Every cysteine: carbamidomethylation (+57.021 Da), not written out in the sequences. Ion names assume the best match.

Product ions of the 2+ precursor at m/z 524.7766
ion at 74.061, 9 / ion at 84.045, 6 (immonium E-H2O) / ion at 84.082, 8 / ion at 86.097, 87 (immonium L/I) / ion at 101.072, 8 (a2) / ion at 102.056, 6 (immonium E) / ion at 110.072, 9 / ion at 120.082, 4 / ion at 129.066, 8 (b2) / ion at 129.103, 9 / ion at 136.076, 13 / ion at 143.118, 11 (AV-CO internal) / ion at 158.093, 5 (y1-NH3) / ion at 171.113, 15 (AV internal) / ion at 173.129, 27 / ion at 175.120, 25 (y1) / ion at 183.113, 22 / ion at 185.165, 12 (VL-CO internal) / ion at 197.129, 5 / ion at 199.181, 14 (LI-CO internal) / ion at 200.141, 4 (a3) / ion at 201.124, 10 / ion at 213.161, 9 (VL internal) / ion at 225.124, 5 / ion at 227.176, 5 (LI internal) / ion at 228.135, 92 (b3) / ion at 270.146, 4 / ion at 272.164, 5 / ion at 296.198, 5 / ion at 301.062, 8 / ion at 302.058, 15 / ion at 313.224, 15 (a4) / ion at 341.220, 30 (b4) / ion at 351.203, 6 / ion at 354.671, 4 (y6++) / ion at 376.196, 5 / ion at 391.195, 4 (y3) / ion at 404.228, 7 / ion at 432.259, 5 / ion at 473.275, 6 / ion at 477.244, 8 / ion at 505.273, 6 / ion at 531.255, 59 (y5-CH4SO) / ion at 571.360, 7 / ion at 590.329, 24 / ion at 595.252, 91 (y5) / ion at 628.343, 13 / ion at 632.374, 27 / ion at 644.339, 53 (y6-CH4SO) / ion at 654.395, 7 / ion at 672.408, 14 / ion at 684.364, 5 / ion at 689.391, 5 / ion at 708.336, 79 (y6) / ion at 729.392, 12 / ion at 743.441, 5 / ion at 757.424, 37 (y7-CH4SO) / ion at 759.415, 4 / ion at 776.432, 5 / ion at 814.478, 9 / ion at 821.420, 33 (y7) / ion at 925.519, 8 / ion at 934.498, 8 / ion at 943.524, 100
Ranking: {"GAVLIGM(ox)SER": 0.99}
Modifications: oxidation on M7 | Calculated mass: 1047.5383 Da | Error: +0.3 ppm | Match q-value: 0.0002 | Observed mass: 1047.539 Da | Residues whose order the peaks leave open: G1-A2, G6-M7, S8-E9

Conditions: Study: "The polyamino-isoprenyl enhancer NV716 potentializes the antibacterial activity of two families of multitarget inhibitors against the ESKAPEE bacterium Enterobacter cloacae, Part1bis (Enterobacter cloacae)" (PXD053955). The sample material stems from Enterobacter cloacae. Recorded for this sample: strain: ATCC 23355; material: cell lysate; extract: streptavidin enrichment of click-labelled proteins. For digestion, trypsin was used. The instrument was Q Exactive Plus. Fragment m/z values are singly charged equivalents where a charge could be assigned, and as recorded otherwise.